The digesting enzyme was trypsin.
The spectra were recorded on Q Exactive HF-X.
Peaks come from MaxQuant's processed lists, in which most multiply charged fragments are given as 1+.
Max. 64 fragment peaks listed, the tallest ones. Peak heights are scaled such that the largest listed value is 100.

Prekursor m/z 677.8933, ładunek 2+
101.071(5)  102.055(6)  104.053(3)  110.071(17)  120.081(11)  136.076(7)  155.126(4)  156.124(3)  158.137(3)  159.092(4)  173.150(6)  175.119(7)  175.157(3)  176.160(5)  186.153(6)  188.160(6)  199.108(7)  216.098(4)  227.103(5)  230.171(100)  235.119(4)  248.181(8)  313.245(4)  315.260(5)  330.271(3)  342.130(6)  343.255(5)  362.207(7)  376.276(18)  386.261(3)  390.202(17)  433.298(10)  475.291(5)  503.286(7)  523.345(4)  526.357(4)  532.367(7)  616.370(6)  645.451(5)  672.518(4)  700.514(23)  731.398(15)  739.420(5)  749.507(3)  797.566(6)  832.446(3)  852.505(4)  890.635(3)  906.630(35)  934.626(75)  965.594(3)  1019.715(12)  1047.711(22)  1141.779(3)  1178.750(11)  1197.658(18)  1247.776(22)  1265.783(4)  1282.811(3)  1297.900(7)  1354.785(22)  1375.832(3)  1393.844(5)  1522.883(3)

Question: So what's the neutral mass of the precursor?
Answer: The neutral mass is 1353.772 Da, from (m/z − 1.00728) × 2.

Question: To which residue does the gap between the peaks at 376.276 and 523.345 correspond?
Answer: gap=147.069; residue=phenylalanine (F); residue mass=147.068

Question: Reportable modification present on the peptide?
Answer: The answer is yes: a TMT 6/10/11-plex tag on the N-terminus, carbamidomethylation on C1 and a TMT 6/10/11-plex tag on K7.

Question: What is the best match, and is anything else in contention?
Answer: (tmt)-C(cam)LLDTFK(tmt)
Estimated confidence: 99%

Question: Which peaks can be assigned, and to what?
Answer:
| m/z | ion |
|---|---|
| 376.276 | y1 |
| 523.345 | y2 |
| 739.420 | y4 |
| 852.505 | y5 |
| 965.594 | y6 |
| 390.202 | b1 |
| 503.286 | b2 |
| 616.370 | b3 |
| 731.398 | b4 |
| 832.446 | b5 |
| 362.207 | a1 |
| 475.291 | a2 |
| 1354.785 | prec |
| 120.081 | imm F |
| 230.171 | cleaved tag |

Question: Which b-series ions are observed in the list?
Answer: b1, b2, b3, b4 and b5.

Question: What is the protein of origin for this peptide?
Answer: Integrin-linked kinase-associated serine/threonine phosphatase 2C (ILKAP, Q9H0C8), residues 190 to 196.

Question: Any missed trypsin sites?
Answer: Missed sites: 0.